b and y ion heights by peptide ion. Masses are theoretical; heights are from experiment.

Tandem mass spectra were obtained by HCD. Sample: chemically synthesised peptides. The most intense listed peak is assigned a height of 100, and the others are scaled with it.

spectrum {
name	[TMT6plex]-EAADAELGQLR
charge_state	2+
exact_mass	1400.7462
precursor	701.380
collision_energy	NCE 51
m/z|I(rel)|assignment
175.119|54|y1
288.203|8|y2
358.208|3|y6²⁺
359.213|51|b1
416.262|2|y3
430.250|29|b2
473.283|10|y4
501.287|18|b3
586.367|10|y5
616.314|100|b4
687.351|26|b5
786.447|8|y7
816.394|19|b6
901.474|1|y8
}

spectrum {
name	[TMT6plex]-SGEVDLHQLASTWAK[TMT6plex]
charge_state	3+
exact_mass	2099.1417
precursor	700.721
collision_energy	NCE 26
m/z|I(rel)|assignment
376.276|28|y1
447.313|45|y2
484.256|34|b7²⁺
503.266|3|b3
548.285|100|b8²⁺
567.329|4|y8²⁺
604.827|72|b9²⁺
633.392|45|y3
635.859|10|y9²⁺
640.346|79|b10²⁺
683.862|23|b11²⁺
692.401|32|y10²⁺
717.362|65|b5
734.440|29|y4
799.449|2|y12²⁺
821.472|56|y5
827.425|7|b13²⁺
830.446|24|b6
862.944|11|b14²⁺
892.509|49|y6
967.505|11|b7
1005.593|29|y7
1133.652|14|y8
}

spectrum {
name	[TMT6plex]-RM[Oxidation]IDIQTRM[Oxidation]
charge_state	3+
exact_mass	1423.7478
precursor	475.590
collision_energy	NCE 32
m/z|I(rel)|assignment
166.053|31|y1
193.639|23|b1²⁺
267.157|8|b2²⁺
381.212|100|b4²⁺
423.202|23|y3
437.755|15|b5²⁺
501.784|23|b6²⁺
551.261|31|y4
552.308|15|b7²⁺
664.345|69|y5
779.372|15|y6
}

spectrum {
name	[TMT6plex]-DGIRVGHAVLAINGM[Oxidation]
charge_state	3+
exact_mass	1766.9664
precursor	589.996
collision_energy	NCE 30
m/z|I(rel)|assignment
166.053|23|y1
223.075|22|y2
337.118|6|y3
345.197|5|b1
450.202|1|y4
482.780|5|b7²⁺
518.298|15|b8²⁺
567.833|36|b9²⁺
624.375|48|b10²⁺
659.893|100|b11²⁺
716.435|29|b12²⁺
773.457|26|b13²⁺
801.968|9|b14²⁺
}

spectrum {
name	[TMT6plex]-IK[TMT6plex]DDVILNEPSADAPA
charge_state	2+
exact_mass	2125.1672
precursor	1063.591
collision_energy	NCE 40
m/z|I(rel)|assignment
187.108|100|y2
258.145|6|y3
343.254|11|b1
685.426|24|b8²⁺
700.512|8|b2
749.948|8|b9²⁺
815.539|15|b3
930.566|61|b4
1029.635|24|b5
1142.719|16|b6
1255.803|6|b7
1369.846|8|b8
1498.888|3|b9
}

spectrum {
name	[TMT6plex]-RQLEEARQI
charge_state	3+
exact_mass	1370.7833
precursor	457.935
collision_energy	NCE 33
m/z|I(rel)|assignment
132.102|14|y1
193.639|29|b1²⁺
257.669|24|b2²⁺
260.160|5|y2
314.211|8|b3²⁺
378.732|47|b4²⁺
386.271|21|b1
416.262|9|y3
443.253|100|b5²⁺
478.772|49|b6²⁺
487.299|76|y4
556.822|38|b7²⁺
616.341|62|y5
745.384|34|y6
858.468|12|y7
885.499|2|b5
956.536|2|b6
986.527|5|y8
}

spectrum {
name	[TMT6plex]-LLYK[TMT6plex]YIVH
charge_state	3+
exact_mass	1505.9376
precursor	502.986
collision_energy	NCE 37
m/z|I(rel)|assignment
156.077|96|y1
255.145|16|y2
343.254|9|b1
456.338|11|b2
488.833|69|b4²⁺
570.365|100|b5²⁺
619.402|4|b3
626.907|62|b6²⁺
676.441|16|b7²⁺
}

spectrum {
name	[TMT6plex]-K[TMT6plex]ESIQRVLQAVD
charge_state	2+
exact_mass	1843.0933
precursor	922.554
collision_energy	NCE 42
m/z|I(rel)|assignment
134.045|11|y1
233.113|16|y2
587.428|89|b1
600.877|84|b6²⁺
650.411|26|b7²⁺
706.953|53|b8²⁺
716.471|68|b2
770.982|100|b9²⁺
800.462|21|y7
803.503|42|b3
806.501|47|b10²⁺
856.035|16|b11²⁺
916.587|37|b4
928.521|16|y8
1041.605|21|y9
1044.645|42|b5
1128.637|79|y10
1257.680|26|y11
}

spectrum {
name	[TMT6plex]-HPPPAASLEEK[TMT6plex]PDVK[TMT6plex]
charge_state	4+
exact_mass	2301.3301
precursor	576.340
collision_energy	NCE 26
m/z|I(rel)|assignment
232.645|11|b2²⁺
281.171|15|b3²⁺
329.697|2|b4²⁺
344.216|29|y4²⁺
348.899|1|y5³⁺
365.216|46|b5²⁺
367.229|94|b1
376.276|8|y1
400.734|43|b6²⁺
434.927|2|y7³⁺
444.250|43|b7²⁺
464.282|12|b2
472.622|4|y8³⁺
475.344|15|y2
500.793|15|b8²⁺
501.633|1|y9³⁺
522.845|26|y5²⁺
525.312|1|y10³⁺
539.312|63|b11³⁺
565.314|29|b9²⁺
581.342|5|y12³⁺
587.366|47|y6²⁺
590.371|4|y3
610.005|2|b13³⁺
613.692|23|y13³⁺
629.835|14|b10²⁺
646.043|100|y14³⁺
651.887|100|y7²⁺
687.424|68|y4
708.429|38|y8²⁺
729.424|10|b5
751.945|53|y9²⁺
787.464|35|y10²⁺
800.462|10|b6
808.464|15|b11²⁺
822.982|22|y11²⁺
871.509|39|y12²⁺
887.494|8|b7
920.035|5|y13²⁺
1000.578|1|b8
}

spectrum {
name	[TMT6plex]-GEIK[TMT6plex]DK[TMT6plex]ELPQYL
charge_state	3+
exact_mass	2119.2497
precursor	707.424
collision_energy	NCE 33
m/z|I(rel)|assignment
132.102|5|y1
295.165|28|y2
416.234|10|b2
423.224|3|y3
443.792|8|b4²⁺
501.305|90|b5²⁺
520.277|59|y4
633.361|10|y5
679.934|5|b6²⁺
744.455|69|b7²⁺
796.477|3|y9²⁺
800.997|100|b8²⁺
849.524|3|b9²⁺
913.553|36|b10²⁺
995.085|3|b11²⁺
1001.603|5|b5
1119.661|13|y7
}

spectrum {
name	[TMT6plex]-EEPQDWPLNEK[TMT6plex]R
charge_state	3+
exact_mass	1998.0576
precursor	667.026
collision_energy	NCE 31
m/z|I(rel)|assignment
175.119|4|y1
266.692|7|y2²⁺
331.213|2|y3²⁺
359.213|5|b1
488.255|13|b2
493.303|8|y6²⁺
532.377|1|y2
586.343|100|y7²⁺
713.367|2|b4
756.412|17|y10²⁺
775.462|1|y4
820.933|4|y11²⁺
828.394|56|b5
888.546|1|y5
912.980|5|b11²⁺
985.599|5|y6
1014.473|6|b6
1171.678|2|y7
1467.695|1|b10
}

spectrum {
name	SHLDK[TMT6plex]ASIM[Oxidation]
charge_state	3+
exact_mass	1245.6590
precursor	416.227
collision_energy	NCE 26
m/z|I(rel)|assignment
166.053|100|y1
225.098|62|b2
279.137|12|y2
338.182|16|b3
366.169|2|y3
397.736|3|y5²⁺
405.737|23|b5²⁺
441.256|46|b6²⁺
453.209|5|b4
484.772|82|b7²⁺
541.314|26|b8²⁺
}

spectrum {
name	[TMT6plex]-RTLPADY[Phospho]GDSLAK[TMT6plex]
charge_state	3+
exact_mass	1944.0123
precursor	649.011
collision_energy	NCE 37
m/z|I(rel)|assignment
193.639|4|b1²⁺
244.163|13|b2²⁺
280.702|1|y3²⁺
300.705|16|b3²⁺
349.232|12|b4²⁺
376.276|65|y1
384.750|13|b5²⁺
386.271|8|b1
442.264|100|b6²⁺
447.313|98|y2
487.319|5|b2
560.397|25|y3
563.778|11|b7²⁺
592.289|6|b8²⁺
600.403|18|b3
647.429|37|y4
649.803|25|b9²⁺
673.316|8|y10²⁺
693.319|8|b10²⁺
697.456|1|b4
749.861|2|b11²⁺
762.456|8|y5
768.493|3|b5
785.379|2|b12²⁺
819.477|11|y6
883.520|8|b6
1062.507|8|y7
1177.534|2|y8
1298.598|2|b9
1345.624|2|y10
}

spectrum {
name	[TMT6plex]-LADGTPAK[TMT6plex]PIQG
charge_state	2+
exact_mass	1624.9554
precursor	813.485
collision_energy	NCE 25
m/z|I(rel)|assignment
204.098|4|y2
343.254|23|b1
414.235|23|y4
414.291|15|b2
529.318|100|b3
586.340|7|b4
606.871|92|b8²⁺
655.398|5|b9²⁺
687.387|43|b5
711.940|60|b10²⁺
771.493|8|y5
775.969|75|b11²⁺
855.477|7|b7
939.582|42|y7
1097.652|55|y9
1212.735|23|b8
1283.716|17|y11
}